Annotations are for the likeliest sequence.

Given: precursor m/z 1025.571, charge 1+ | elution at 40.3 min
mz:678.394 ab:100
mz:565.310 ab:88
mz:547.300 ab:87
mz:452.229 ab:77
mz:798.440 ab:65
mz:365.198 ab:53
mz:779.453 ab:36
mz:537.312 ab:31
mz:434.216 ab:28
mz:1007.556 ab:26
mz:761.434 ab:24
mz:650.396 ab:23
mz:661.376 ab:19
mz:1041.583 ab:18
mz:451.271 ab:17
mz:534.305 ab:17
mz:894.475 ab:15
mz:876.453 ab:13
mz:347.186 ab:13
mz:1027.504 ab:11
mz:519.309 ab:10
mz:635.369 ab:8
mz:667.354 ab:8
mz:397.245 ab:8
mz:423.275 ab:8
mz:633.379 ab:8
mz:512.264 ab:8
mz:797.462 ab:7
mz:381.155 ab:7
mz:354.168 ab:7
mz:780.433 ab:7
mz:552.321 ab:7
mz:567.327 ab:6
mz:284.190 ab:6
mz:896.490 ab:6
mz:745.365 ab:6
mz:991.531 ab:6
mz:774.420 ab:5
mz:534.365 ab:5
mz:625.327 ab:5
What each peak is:
365.198,b3
434.216,b4-H2O
451.271,int HSII
452.229,b4
537.312,a5
547.300,b5-H2O
565.310,b5
650.396,a6
661.376,y6
678.394,b6
761.434,b7-H2O
779.453,b7
780.433,y7-H2O
798.440,y7
876.453,b8-H2O
894.475,b8
1007.556,p-H2O
Leading candidate: VQHSIITDL
Probability correct: 0.99
Other possibilities: none in contention
Elemental formula: C45H76N12O15
Monoisotopic mass: 1024.5553 Da
Share of listed intensity explained: 79%
Bond coverage: 7 of 8
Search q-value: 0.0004
Organism: Homo sapiens
Neutral mass: 1024.564 Da

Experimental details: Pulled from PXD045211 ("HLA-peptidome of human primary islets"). The sample derives from Homo sapiens. Sample conditions: material: pancreatic islets; clinical group: non-diabetic donor; treatment: none (untreated); extract: HLA class I-bound peptides (W6/32 immunoprecipitation). Peptides analyzed as is, no protease digest. Spectra from timsTOF SCP.